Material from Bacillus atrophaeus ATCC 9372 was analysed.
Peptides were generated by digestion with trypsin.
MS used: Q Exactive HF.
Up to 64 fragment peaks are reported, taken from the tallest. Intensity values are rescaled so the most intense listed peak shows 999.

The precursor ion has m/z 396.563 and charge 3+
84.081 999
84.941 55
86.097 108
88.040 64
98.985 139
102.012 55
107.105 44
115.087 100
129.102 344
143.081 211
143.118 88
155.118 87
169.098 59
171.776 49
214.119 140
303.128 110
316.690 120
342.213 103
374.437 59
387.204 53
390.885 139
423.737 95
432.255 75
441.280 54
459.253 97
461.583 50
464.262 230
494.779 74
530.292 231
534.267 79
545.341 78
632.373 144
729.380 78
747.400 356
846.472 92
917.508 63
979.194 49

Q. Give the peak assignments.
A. y3 (432.255), y4 (545.341), y5 (632.373), y5(2+) (316.690), y6 (747.400), y7 (846.472), y7(2+) (423.737), y8 (917.508), y8(2+) (459.253), y9(2+) (494.779), y10(2+) (530.292), b4 (342.213), b5 (441.280), y1-H2O (129.102), y6-H2O (729.380), prec-NH3(3+) (390.885), internal-AAA (214.119), immonium K-NH3 (84.081), immonium L/I (86.097), immonium D (88.040)

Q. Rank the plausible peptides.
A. KAAAVDSLREK
Probability: 99%
Could also be: none

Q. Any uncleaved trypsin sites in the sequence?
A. 2 (after K1 and R9).